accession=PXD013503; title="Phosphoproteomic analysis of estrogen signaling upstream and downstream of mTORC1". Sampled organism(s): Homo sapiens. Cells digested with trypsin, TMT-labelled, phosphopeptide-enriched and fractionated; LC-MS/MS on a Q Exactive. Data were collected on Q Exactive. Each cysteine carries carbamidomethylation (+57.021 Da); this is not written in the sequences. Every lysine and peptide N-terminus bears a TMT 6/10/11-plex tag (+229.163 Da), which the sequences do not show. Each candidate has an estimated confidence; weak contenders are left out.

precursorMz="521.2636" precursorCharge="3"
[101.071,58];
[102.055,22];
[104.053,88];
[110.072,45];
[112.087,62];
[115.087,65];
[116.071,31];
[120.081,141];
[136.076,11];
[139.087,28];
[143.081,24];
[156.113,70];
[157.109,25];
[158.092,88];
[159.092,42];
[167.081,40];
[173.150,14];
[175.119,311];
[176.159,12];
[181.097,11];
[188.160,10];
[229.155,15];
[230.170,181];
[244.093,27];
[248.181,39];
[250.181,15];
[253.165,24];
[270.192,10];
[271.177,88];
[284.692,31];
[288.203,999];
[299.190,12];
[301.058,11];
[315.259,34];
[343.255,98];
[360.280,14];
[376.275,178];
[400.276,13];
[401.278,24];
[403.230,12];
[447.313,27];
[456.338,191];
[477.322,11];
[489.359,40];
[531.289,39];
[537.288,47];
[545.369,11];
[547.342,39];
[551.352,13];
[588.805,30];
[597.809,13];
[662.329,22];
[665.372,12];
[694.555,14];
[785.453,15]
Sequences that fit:
1. LRS(ph)FSMQDLR (prob. 70%)
2. LRSFS(ph)MQDLR (prob. 25%)
Too few site-determining ions to place the modification firmly.
Source protein: Receptor expression-enhancing protein 4 (REEP4, Q9H6H4); Location: 148-157
Fragment annotation, taking the likeliest candidate: y2 288.203, y1 175.119, intact tag 230.170, imm. F 120.081, b1 343.255, y1-NH3 158.092, imm. M 104.053, y2-NH3 271.177, imm. R-NH3 112.087, imm. Q 101.071, y4 531.289, a1 315.259, b3-H3PO4^2+ 284.692, b8-H3PO4^2+ 588.805, internal-QD 244.093, y1-H2O 157.109, y5 662.329, b2^2+ 250.181, y3 403.230, y2-H2O 270.192